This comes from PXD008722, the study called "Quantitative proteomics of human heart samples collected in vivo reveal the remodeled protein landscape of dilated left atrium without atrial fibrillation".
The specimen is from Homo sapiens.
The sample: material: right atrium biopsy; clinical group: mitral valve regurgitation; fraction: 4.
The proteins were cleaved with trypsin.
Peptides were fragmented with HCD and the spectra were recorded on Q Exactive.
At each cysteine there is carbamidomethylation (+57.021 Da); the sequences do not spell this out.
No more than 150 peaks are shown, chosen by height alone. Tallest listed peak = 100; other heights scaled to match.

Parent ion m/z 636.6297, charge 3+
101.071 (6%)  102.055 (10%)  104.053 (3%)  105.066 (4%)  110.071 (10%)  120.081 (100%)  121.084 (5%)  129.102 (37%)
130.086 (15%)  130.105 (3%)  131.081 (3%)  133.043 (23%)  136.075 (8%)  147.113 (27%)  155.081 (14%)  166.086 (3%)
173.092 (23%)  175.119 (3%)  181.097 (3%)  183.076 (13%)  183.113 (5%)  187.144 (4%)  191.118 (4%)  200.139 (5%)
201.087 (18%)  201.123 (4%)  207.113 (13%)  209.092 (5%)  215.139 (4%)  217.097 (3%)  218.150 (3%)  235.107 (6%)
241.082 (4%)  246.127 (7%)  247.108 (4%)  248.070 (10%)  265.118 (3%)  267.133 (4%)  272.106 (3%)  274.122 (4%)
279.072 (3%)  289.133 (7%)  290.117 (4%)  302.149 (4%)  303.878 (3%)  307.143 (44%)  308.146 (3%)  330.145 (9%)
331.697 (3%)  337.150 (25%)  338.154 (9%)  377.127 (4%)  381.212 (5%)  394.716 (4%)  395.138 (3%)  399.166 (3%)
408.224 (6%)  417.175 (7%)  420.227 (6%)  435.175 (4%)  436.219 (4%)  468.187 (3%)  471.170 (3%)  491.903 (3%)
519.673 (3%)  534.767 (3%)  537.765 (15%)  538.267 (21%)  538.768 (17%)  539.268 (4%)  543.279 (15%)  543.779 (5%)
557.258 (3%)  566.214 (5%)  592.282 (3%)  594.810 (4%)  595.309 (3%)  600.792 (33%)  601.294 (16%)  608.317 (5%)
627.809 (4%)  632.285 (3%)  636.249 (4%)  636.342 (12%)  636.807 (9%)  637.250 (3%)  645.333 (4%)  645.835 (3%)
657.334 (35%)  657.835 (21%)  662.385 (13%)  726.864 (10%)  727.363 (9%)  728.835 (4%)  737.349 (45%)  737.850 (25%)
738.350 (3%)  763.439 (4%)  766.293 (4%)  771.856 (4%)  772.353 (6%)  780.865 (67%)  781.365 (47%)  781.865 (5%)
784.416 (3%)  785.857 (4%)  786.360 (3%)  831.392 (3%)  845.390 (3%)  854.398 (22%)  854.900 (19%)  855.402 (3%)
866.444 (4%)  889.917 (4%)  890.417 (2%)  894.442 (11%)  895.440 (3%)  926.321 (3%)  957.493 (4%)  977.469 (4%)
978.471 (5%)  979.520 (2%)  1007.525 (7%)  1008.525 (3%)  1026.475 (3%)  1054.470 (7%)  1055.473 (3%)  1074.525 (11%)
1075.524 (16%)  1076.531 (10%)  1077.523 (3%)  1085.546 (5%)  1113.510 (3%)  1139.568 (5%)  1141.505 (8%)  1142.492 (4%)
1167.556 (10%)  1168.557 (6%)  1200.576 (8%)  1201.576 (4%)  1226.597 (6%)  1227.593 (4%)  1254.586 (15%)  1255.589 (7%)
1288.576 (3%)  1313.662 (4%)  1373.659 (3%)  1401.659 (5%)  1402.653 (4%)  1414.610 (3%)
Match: EAFSCIDQNRD[Dehydrated]GIICK
Est. probability: 80%
Close rivals: other 20%
What each peak is: Imm-Q (101.07) | a1 (102.06) | Imm-F (120.08) | Imm-F isotope (121.08) | y1-H2O (129.10) | y1-NH3 (130.09) | y1-H2O isotope (130.11) | Imm-C(cam) (133.04) | y1 (147.11) | a2 (173.09) | b2-H2O (183.08) | b2 (201.09) | internal FS-CO (207.11) | internal FS-H2O (217.10) | internal FS (235.11) | internal CI-CO (246.13) | internal SC (248.07) | internal CI (274.12) | y2-H2O (289.13) | y2-NH3 (290.12) | y2 (307.14) | y2 isotope (308.15) | b3-H2O (330.15) | internal FSC-H2O (377.13) | internal D[Dehydrated]GII (381.21) | internal FSC (395.14) | b4-H2O (417.18) | y3 (420.23) | y9-NH3^2+ (534.77) | y9^2+ (543.28) | y9^2+ isotope (543.78) | y10-NH3^2+ (592.28) | y10^2+ (600.79) | y10^2+ isotope (601.29) | y11^2+ (657.33) | y11^2+ isotope (657.84) | y12-NH3^2+ (728.84) | y12^2+ (737.35) | y12^2+ isotope (737.85) | y12^2+ 2nd isotope (738.35) | y13-H2O^2+ (771.86) | y13-NH3^2+ (772.35) | y13^2+ (780.87) | y13^2+ isotope (781.37) | y13^2+ 2nd isotope (781.87) | y14-H2O^2+ (845.39) | y14^2+ (854.40) | y14^2+ isotope (854.90) | y14^2+ 2nd isotope (855.40) | y15^2+ (889.92) | y15^2+ isotope (890.42) | y8 (957.49) | y9 (1085.55) | y10 (1200.58) | y10 isotope (1201.58) | y11 (1313.66)